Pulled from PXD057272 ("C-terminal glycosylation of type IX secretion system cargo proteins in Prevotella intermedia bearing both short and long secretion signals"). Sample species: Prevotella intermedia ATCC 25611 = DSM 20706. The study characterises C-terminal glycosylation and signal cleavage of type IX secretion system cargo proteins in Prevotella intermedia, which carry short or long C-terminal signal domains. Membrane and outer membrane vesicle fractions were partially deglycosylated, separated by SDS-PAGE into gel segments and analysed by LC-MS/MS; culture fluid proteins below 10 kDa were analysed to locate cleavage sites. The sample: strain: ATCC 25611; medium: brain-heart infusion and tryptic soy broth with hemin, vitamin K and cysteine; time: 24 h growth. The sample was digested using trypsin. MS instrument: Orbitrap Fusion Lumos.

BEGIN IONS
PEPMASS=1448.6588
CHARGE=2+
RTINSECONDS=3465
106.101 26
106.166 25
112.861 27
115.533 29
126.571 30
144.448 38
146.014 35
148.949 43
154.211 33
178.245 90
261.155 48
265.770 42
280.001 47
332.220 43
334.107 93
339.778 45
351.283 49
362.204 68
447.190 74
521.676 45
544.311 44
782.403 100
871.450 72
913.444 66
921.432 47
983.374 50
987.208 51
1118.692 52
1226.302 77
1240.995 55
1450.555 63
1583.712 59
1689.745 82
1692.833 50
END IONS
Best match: GM[Oxidation]ELIASENFVSDEVM[Oxidation]QAMGSYLTNK (90%)
Chemical formula: C122H194N30O45S3; Calculated monoisotopic mass: 2895.2976 Da; Precursor error: +1.9 ppm; Intensity explained: 30%; Backbone bonds with an ion: 7 of 25; Source protein: Serine hydroxymethyltransferase (glyA, A0A2G8I1R4); Position in protein: 21-46; Taxon: Prevotella intermedia
Peak identities:
261.155	y2
362.204	y3
782.403	y7
913.444	y8
1689.745	y15
334.107	b3
447.190	b4